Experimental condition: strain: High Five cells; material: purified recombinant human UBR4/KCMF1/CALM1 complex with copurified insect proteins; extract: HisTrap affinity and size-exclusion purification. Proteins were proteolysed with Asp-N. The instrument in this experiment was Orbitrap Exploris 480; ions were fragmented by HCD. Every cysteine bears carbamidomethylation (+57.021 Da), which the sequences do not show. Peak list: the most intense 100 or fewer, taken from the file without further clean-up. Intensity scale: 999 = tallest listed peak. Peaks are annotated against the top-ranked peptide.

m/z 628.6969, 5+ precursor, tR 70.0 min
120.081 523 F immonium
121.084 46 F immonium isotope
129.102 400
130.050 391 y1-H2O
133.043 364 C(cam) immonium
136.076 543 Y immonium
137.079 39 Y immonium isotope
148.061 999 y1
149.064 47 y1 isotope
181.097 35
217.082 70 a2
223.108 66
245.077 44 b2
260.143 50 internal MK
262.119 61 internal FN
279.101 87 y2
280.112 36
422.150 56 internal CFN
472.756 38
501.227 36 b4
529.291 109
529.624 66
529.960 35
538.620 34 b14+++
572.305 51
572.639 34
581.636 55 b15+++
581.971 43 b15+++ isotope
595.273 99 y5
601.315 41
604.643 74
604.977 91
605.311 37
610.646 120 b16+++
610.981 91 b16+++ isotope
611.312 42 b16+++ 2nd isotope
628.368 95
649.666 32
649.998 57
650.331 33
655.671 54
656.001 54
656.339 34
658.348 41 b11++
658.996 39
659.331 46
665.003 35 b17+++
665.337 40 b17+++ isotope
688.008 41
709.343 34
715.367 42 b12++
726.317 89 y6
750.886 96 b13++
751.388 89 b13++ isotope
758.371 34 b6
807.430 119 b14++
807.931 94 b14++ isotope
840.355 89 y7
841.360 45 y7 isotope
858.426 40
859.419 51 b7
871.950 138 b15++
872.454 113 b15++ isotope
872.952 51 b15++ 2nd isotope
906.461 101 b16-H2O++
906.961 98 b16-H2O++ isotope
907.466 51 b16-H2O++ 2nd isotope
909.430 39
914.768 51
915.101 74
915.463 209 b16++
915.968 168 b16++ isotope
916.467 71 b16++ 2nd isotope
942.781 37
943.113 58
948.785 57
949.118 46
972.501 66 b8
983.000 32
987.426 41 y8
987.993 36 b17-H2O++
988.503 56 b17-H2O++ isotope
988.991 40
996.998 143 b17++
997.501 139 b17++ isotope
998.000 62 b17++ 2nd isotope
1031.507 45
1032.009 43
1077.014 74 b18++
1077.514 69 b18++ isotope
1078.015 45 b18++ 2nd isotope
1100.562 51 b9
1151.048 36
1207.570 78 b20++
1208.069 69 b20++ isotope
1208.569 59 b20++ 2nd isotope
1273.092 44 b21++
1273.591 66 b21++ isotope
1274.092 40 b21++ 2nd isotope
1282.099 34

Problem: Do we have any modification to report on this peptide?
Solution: Nope.

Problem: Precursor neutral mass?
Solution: Neutral mass: 3138.448 Da; formula: (m/z − 1.00728) × 5.

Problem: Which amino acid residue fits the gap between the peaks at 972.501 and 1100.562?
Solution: The residue matching the gap of 128.061 is glutamine (Q), residue mass 128.059.

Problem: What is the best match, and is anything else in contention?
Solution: DEKQKETIQSKNALESYCFNMKSTME (prob. 99%)